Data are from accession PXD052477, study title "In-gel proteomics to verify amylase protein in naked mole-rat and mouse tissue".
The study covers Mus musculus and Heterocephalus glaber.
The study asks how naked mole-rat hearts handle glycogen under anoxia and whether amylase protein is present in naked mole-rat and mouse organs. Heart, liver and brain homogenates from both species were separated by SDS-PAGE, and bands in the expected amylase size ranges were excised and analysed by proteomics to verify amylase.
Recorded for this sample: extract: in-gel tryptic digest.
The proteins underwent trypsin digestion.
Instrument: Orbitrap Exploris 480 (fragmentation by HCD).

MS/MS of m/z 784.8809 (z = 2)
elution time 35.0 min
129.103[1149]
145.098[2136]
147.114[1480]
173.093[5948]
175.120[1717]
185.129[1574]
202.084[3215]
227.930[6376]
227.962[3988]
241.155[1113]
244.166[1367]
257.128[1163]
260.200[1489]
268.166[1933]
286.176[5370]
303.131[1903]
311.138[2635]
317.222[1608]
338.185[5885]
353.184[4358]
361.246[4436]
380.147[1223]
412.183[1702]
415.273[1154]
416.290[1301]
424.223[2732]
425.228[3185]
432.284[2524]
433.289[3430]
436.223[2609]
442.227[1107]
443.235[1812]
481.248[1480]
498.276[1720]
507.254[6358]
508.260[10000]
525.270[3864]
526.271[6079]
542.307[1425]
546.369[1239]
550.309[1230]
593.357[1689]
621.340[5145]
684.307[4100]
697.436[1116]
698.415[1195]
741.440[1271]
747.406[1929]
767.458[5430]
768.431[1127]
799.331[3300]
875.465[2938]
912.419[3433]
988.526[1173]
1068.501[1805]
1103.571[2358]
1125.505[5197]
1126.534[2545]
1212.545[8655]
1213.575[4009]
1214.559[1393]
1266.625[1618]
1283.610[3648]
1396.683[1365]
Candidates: {"TALASGGVLDSSGDYR": 0.99}
Formula: C65H105N19O26 | Calculated mass: 1567.7478 Da | Bond coverage: 10 of 15 | Protein: Beta-1,4-glucuronyltransferase 1 (B4gat1, G5BWX8) | Neutral mass: 1567.747 Da
Assignments: a2 at 145.10; b2 at 173.09; y1 at 175.12; internal-SGG at 202.08; b3-H2O at 268.17; b3 at 286.18; y2 at 338.19; y6 at 684.31; y7 at 799.33; y8 at 912.42; y10 at 1068.50; y11 at 1125.51; y12 at 1212.55; b14-H2O at 1213.58; y13 at 1283.61; y14 at 1396.68